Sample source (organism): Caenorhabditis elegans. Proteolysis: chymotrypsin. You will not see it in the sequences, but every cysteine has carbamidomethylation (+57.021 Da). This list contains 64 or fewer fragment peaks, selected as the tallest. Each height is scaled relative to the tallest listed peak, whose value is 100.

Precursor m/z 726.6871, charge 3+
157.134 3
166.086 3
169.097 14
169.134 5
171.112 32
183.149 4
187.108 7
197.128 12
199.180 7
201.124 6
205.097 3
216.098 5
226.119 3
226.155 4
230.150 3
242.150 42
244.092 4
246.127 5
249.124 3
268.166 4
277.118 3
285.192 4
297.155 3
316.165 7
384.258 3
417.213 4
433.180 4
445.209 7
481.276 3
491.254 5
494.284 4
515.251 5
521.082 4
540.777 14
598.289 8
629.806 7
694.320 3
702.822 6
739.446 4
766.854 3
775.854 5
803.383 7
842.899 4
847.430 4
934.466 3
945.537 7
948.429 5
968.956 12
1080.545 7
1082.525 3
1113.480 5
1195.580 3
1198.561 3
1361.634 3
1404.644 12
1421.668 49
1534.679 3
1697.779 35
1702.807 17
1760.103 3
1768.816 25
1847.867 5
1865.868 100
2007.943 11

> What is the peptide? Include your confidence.
GLAAPAFEPEDESQIERRY (0.99)

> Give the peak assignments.
169.097	int. AP
171.112	b2
216.098	int. SQ
242.150	b3
249.124	int. FE-CO
277.118	int. FE
316.165	int. PAF
445.209	int. PAFE
481.276	b6
494.284	y3
540.777	y8^2
598.289	y9^2
702.822	y11-NH3^2
766.854	y12-H2O^2
775.854	y12^2
968.956	y16^2
1080.545	y8
1195.580	y9
1404.644	y11-NH3
1421.668	y11
1697.779	y13
1768.816	y14
1847.867	y15-H2O
1865.868	y15
2007.943	y17

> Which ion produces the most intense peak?
For m/z 1865.868, the assignment is y15: the last 15 residues (PAFEPEDESQIERRY), charge 1+.

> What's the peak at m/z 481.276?
The ion b6 accounts for m/z 481.276: the first 6 residues (GLAAPA), charge 1+.